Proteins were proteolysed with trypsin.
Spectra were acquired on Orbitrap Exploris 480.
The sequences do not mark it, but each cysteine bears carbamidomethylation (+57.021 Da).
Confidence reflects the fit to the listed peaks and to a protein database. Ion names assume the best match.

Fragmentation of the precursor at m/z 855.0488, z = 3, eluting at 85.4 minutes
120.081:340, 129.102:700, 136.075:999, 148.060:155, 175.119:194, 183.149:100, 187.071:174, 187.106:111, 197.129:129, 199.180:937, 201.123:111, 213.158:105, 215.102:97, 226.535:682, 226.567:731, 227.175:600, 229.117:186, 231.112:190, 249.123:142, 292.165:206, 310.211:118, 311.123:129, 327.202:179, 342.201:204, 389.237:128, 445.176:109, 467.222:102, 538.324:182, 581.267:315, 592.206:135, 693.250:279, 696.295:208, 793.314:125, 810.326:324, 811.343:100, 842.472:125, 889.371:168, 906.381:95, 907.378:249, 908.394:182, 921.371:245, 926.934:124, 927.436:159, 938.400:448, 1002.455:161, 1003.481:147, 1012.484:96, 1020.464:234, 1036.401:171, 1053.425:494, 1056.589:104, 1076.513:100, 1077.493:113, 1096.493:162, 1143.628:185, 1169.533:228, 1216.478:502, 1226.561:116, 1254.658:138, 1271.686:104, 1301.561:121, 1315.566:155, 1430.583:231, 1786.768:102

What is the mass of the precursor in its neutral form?
The neutral mass is 2562.125 Da, from (m/z − 1.00728) × 3.

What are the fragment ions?
y1	148.060
y2	311.123
y3	467.222
y4	581.267
y5	696.295
y6	810.326
y7	938.400
y8	1053.425
y9	1216.478
y10	1315.566
y11	1430.583
y15 2+	926.934
b8	907.378
b9	1020.464
y6-NH3	793.314
y7-NH3	921.371
y8-NH3	1036.401
b4-H2O	445.176
b5-H2O	592.206
b6-H2O	693.250
b8-H2O	889.371
b9-H2O	1002.455
a2	249.123
internal EG	187.071
internal DV-CO	187.106
internal PV	197.129
internal LI-CO	199.180
internal ID-CO	201.123
internal VL	213.158
internal DV	215.102
internal LI	227.175
internal ID	229.117
internal PVL	310.211
internal LID	342.201
internal PVLID	538.324
F immonium	120.081
Y immonium	136.075
y15 2+ M+1	927.436

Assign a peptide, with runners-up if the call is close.
#1 EFEGM(ox)TPVLIDVYDQNDNRYE (confident)

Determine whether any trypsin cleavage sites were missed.
Cleavage was missed after R19, for a total of 1.

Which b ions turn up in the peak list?
b8 and b9.

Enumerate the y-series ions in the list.
y1, y2, y3, y4, y5, y6, y7, y8, y9, y10, y11 and y15.